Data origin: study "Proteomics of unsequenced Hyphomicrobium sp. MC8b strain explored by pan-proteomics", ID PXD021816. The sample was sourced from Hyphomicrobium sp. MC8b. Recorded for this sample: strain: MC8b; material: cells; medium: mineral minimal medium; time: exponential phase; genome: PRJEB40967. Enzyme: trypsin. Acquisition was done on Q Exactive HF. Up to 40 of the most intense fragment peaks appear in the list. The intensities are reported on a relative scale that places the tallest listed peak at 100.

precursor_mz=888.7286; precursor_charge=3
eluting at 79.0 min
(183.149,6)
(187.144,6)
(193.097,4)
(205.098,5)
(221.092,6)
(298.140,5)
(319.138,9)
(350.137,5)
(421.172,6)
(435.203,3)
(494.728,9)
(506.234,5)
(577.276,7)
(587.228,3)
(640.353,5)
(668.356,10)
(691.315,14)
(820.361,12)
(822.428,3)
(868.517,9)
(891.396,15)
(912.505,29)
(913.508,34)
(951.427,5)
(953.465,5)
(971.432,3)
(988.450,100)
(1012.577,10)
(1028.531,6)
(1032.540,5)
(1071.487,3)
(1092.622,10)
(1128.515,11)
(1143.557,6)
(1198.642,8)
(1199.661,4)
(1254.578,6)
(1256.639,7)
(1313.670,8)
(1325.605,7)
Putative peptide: GFNVLHPMGWDAFGM[Oxidation]PAENAAMER (confidence 99%)
Formula: C117H170N32O34S3
Matched intensity: 57%
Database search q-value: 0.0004
Precursor neutral mass: 2663.164 Da
Order not shown by the fragments: G1-F2, V4-H6, P7-G9, W10-D11, F13-M15, M22-R24
Identified fragments:
205.098  b(2)
298.140  internal-PAE
319.138  b(3)
435.203  y(3)
494.728  y(9)++
506.234  y(4)
577.276  y(5)
587.228  internal-PMGWD
640.353  a(6)
668.356  b(6)
691.315  y(6)
820.361  y(7)
891.396  y(8)
953.465  b(9)
971.432  y(9)-NH3
988.450  y(9)
1071.487  y(10)-CH4SO
1128.515  y(11)-CH4SO
1254.578  b(11)
1325.605  b(12)